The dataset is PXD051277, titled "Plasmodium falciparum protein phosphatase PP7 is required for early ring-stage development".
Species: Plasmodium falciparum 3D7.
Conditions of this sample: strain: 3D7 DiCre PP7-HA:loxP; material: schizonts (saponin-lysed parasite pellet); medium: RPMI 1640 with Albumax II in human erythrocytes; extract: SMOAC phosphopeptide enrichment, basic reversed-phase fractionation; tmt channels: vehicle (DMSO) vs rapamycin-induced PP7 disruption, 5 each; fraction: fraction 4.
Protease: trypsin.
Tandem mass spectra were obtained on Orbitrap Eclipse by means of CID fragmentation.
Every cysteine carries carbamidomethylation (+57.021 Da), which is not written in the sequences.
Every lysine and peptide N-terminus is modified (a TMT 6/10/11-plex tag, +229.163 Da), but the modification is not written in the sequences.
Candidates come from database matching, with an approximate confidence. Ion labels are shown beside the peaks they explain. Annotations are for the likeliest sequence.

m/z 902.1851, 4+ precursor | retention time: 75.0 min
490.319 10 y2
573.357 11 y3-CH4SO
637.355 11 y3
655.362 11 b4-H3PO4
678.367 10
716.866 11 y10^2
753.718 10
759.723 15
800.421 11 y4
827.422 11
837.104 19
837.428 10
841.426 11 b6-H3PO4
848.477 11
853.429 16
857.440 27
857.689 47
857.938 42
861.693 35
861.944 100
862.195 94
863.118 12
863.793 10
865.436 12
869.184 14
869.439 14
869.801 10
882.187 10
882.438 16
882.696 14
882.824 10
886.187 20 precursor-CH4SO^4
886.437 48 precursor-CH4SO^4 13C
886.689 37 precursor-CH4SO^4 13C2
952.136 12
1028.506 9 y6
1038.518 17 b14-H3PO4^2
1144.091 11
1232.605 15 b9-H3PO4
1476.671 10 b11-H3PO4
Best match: NEIS(ph)GEIYDEDQNKPIGHNNYM(ox)NK (prob. 90%)
Modifications: phosphorylation on S4 and oxidation on M22; Formula: C143[13C]12H241N37[15N]3O54PS; Calculated mass: 3604.7114 Da; Intensity explained: 28%; Backbone bonds with an ion: 5 of 23; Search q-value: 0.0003; Organism: Plasmodium falciparum; Measured neutral mass: 3604.711 Da; Order taken from the database: N1-K14, P15-H18, N23-K24